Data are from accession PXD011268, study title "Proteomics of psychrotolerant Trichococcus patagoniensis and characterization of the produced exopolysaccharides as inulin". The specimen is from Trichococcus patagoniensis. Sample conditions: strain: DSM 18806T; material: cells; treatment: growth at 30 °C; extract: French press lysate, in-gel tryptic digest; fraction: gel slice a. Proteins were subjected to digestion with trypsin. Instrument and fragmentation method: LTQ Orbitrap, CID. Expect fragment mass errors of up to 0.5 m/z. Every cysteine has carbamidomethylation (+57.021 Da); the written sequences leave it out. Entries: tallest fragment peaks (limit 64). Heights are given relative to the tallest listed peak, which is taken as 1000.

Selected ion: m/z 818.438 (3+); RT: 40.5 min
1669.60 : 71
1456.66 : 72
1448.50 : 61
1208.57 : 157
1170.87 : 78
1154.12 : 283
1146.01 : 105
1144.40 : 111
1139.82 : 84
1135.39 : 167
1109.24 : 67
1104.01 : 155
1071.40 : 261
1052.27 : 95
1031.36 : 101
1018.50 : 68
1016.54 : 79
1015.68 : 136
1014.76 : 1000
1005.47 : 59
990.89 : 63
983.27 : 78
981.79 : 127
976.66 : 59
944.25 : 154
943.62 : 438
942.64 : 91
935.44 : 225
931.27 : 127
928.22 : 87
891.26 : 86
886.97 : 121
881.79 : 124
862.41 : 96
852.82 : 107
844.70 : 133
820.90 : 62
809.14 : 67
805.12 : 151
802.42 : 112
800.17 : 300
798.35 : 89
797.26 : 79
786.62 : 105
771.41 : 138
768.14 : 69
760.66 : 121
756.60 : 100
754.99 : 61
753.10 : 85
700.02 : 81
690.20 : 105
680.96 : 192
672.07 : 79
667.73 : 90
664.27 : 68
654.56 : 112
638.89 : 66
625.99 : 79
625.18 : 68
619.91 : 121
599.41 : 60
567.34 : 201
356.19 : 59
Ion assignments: 356.19 y(3)-NH3, 567.34 y(5), 664.27 y(6)-NH3, 753.10 b(7) or b(14)-H2O 2+, 805.12 b(15) 2+, 886.97 b(16) 2+, 931.27 y(8), 935.44 b(17)-NH3 2+ or b(17)-H2O 2+, 943.62 b(17) 2+, 1005.47 y(18)-H2O 2+, 1014.76 y(18) 2+, 1071.40 y(19) 2+ or b(10)-NH3, 1135.39 y(20) 2+, 1154.12 b(21) 2+, 1170.87 y(21) 2+
Possible peptides: {"IAQIPTEVHVASEFSYNPPLLK": 0.99}
Modifications: none
Molecular formula: C114H177N27O33
Monoisotopic mass: 2452.3002 Da
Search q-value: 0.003
Organism: Trichococcus patagoniensis
Measured neutral mass: 2452.292 Da
Residues the ladder does not order: Q3-I4, P5-F14, P18-L21